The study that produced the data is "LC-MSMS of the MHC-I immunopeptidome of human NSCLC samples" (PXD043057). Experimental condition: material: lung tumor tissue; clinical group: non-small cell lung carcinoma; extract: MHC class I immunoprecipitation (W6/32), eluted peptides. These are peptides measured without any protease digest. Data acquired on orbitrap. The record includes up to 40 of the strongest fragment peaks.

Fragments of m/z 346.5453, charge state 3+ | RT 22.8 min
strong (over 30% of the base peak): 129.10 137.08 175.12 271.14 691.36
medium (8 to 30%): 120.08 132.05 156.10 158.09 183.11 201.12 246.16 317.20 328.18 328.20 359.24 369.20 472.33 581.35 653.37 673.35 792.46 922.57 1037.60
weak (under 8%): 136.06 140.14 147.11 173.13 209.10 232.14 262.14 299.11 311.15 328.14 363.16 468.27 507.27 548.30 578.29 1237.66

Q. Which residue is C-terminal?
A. That is arginine (R).

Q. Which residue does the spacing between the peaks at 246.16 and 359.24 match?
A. Between the peaks lies a gap of 113.08, matching leucine or isoleucine (L/I), for which the residue mass is 113.08.

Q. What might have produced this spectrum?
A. {"HAKAGTIIAR": "99%"}

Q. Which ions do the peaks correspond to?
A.
- y1-NH3, 158.09
- y1, 175.12
- b2, 209.10
- y2, 246.16
- y3, 359.24
- y4, 472.33
- b6-H2O, 548.30

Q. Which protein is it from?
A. Patatin-like phospholipase domain-containing protein 6 (PNPLA6, Q8IY17), residues 532 to 541.

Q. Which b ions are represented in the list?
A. b2.

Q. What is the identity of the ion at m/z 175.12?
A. The annotation at m/z 175.12 is y1, which stands for the last residue (R), charge 1+.

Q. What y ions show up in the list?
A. y1, y2, y3 and y4.